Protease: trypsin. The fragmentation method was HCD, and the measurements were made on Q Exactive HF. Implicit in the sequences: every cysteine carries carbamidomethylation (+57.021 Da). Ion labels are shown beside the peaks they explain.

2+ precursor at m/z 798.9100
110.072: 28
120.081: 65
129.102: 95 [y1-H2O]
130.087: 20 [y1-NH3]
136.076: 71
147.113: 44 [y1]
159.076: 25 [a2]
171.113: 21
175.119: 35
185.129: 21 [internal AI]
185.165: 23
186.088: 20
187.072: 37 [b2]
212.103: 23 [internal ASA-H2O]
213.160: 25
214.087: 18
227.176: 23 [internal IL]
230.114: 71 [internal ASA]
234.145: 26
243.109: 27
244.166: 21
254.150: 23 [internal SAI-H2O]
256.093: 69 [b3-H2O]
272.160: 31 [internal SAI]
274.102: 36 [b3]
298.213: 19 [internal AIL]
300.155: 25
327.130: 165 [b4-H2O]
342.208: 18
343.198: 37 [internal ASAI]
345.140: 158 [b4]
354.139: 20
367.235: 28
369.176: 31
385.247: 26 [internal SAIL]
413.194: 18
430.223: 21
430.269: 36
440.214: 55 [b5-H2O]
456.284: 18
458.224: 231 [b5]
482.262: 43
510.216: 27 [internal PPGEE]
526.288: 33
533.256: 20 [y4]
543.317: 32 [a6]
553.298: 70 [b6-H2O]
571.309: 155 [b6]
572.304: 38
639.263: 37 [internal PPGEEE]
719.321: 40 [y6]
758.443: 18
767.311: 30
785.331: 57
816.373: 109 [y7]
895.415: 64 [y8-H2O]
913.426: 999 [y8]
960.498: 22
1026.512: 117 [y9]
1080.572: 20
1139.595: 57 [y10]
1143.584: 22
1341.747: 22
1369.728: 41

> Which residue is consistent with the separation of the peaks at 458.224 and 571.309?
The spacing of 113.085 matches leucine or isoleucine (L/I), whose residue mass is 113.084.

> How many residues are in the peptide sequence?
15 amino acid residues.

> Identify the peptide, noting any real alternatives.
DASAILLPPGEEEQK (confidence 0.99)

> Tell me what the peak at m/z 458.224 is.
Assignment for m/z 458.224: b5, i.e. the first 5 residues (DASAI), charge 1+.

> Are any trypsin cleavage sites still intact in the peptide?
No, none.